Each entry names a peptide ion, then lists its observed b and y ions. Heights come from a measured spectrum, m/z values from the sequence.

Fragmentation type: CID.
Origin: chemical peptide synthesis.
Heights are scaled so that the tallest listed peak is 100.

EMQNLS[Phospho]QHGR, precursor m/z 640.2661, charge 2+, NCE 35
232.140, 28 y(2)
261.090, 3 b(2)
332.632, 4 y(5) 2+
369.199, 51 y(3)
389.149, 5 b(3)
446.195, 10 y(7) 2+
497.258, 50 y(4)
503.192, 19 b(4)
510.225, 20 y(8) 2+
524.700, 11 b(8) 2+
553.210, 31 b(9) 2+
575.745, 41 y(9) 2+
616.276, 59 b(5)
664.256, 100 y(5)
777.340, 16 y(6)
891.383, 23 y(7)
911.333, 12 b(7)
1019.442, 4 y(8)
1048.392, 13 b(8)
1105.413, 8 b(9)
1150.482, 2 y(9)

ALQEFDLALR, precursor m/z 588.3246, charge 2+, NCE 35
175.119, 3 y(1)
185.128, 4 b(2)
288.203, 15 y(2)
313.187, 9 b(3)
359.240, 22 y(3)
367.713, 1 y(6) 2+
442.230, 13 b(4)
472.324, 19 y(4)
496.264, 100 y(8) 2+
552.806, 6 y(9) 2+
704.325, 6 b(6)
734.420, 36 y(6)
817.409, 10 b(7)
863.462, 48 y(7)
888.446, 13 b(8)
991.521, 19 y(8)
1001.530, 11 b(9)

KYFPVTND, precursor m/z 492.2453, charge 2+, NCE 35
248.088, 11 y(2)
292.166, 8 b(2)
349.135, 26 y(3)
368.705, 2 b(6) 2+
425.727, 2 b(7) 2+
439.234, 92 b(3)
448.204, 6 y(4)
536.287, 3 b(4)
545.257, 100 y(5)
635.355, 49 b(5)
692.325, 10 y(6)
736.403, 22 b(6)
850.446, 10 b(7)

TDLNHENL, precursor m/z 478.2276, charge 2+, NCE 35
217.082, 48 b(2)
246.145, 10 y(2)
256.627, 4 y(4) 2+
330.166, 10 b(3)
370.190, 10 y(6) 2+
375.187, 4 y(3)
412.680, 100 b(7) 2+
427.704, 4 y(7) 2+
444.209, 6 b(4)
512.246, 10 y(4)
581.268, 8 b(5)
626.289, 38 y(5)
710.310, 23 b(6)
739.373, 100 y(6)
824.353, 60 b(7)
854.400, 6 y(7)

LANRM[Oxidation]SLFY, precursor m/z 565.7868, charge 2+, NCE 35
182.081, 10 y(1)
185.128, 2 b(2)
329.150, 66 y(2)
401.716, 6 b(7) 2+
442.234, 2 y(3)
455.272, 3 b(4)
473.726, 4 y(7) 2+
475.250, 49 b(8) 2+
509.245, 3 y(8) 2+
529.266, 2 y(4)
602.308, 6 b(5)
676.301, 2 y(5)
689.340, 7 b(6)
802.424, 100 b(7)
832.402, 1 y(6)
946.445, 8 y(7)
949.492, 29 b(8)

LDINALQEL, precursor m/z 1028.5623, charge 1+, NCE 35
342.202, 1 b(3)
389.203, 4 y(3)
456.245, 2 b(4)
502.287, 5 y(4)
527.282, 33 b(5)
573.324, 5 y(5)
640.366, 44 b(6)
687.367, 7 y(6)
768.425, 56 b(7)
800.451, 6 y(7)
897.468, 100 b(8)
915.478, 2 y(8)

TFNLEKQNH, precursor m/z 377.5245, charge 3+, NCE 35
156.077, 3 y(1)
249.123, 14 b(2)
263.640, 2 y(4) 2+
328.162, 5 y(5) 2+
363.166, 5 b(3)
384.704, 4 y(6) 2+
398.178, 2 y(3)
441.725, 100 y(7) 2+
515.259, 69 y(8) 2+
526.273, 2 y(4)
655.316, 2 y(5)

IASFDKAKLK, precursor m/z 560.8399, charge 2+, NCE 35
185.128, 8 b(2)
260.197, 10 y(2)
272.160, 6 b(3)
294.216, 2 y(5) 2+
351.729, 2 y(6) 2+
388.292, 5 y(3)
425.263, 7 y(7) 2+
431.245, 3 b(8) 2+
459.329, 50 y(4)
468.779, 100 y(8) 2+
487.787, 9 b(9) 2+
504.298, 64 y(9) 2+
534.256, 21 b(5)
587.424, 26 y(5)
662.351, 6 b(6)
702.451, 22 y(6)
733.388, 12 b(7)
849.519, 14 y(7)
861.483, 22 b(8)
936.551, 45 y(8)
974.567, 31 b(9)
1007.588, 6 y(9)

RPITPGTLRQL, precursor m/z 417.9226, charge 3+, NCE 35
362.211, 17 b(7) 2+
392.737, 33 y(7) 2+
468.293, 33 b(4)
560.833, 100 b(10) 2+

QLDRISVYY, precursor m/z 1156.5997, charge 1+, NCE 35
513.278, 5 b(4)
626.362, 2 b(5)
644.329, 1 y(5)
713.394, 3 b(6)
800.430, 100 y(6)
812.462, 6 b(7)
915.457, 8 y(7)
975.526, 35 b(8)
1028.541, 2 y(8)

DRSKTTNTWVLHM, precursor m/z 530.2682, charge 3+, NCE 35
272.135, 6 b(2)
287.117, 42 y(2)
343.178, 2 y(5) 2+
345.182, 5 b(6) 2+
359.167, 3 b(3)
393.702, 8 y(6) 2+
400.201, 16 y(3)
402.204, 8 b(7) 2+
450.723, 2 y(7) 2+
452.728, 5 b(8) 2+
487.262, 44 b(4)
499.270, 32 y(4)
501.247, 6 y(8) 2+
545.767, 10 b(9) 2+
551.771, 5 y(9) 2+
588.310, 21 b(5)
595.302, 16 b(10) 2+
615.819, 5 y(10) 2+
651.844, 100 b(11) 2+
659.335, 3 y(11) 2+
685.349, 44 y(5)
689.358, 11 b(6)
720.373, 69 b(12) 2+
786.397, 24 y(6)
803.401, 8 b(7)
900.440, 8 y(7)
904.448, 2 b(8)

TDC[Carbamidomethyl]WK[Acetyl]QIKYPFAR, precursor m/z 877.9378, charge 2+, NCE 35
377.113, 3 b(3)
393.224, 1 y(3)
447.763, 1 y(7) 2+
490.277, 69 y(4)
563.192, 5 b(4)
596.846, 7 y(9) 2+
633.303, 2 b(9) 2+
653.341, 80 y(5)
681.829, 2 b(10) 2+
689.885, 12 y(10) 2+
733.297, 11 b(5)
755.363, 2 b(11) 2+
769.900, 100 y(11) 2+
781.436, 49 y(6)
790.882, 2 b(12) 2+
827.414, 6 y(12) 2+
861.356, 11 b(6)
894.520, 22 y(7)
974.440, 26 b(7)
1022.578, 34 y(8)
1102.535, 5 b(8)
1192.684, 13 y(9)
1265.598, 36 b(9)
1362.651, 2 b(10)
1378.763, 5 y(10)
1509.719, 2 b(11)
1580.757, 5 b(12)

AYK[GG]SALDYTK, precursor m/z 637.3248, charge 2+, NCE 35
235.108, 2 b(2)
248.160, 4 y(2)
411.224, 18 y(3)
477.246, 67 b(3)
520.275, 100 y(8) 2+
526.251, 20 y(4)
564.278, 9 b(4)
601.806, 20 y(9) 2+
710.372, 19 y(6)
748.399, 11 b(6)
797.404, 97 y(7)
863.426, 10 b(7)
1026.489, 6 b(8)
1039.542, 18 y(8)
1127.537, 6 b(9)

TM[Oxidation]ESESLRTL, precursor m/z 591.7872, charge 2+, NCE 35
233.150, 10 y(2)
249.090, 31 b(2)
359.708, 5 y(6) 2+
378.133, 17 b(3)
389.251, 44 y(3)
465.165, 9 b(4)
467.746, 2 y(8) 2+
475.716, 22 b(8) 2+
502.335, 19 y(4)
526.240, 48 b(9) 2+
541.263, 17 y(9) 2+
681.240, 4 b(6)
718.409, 25 y(6)
794.324, 8 b(7)
805.441, 54 y(7)
934.484, 100 y(8)
950.425, 28 b(8)
1051.472, 2 b(9)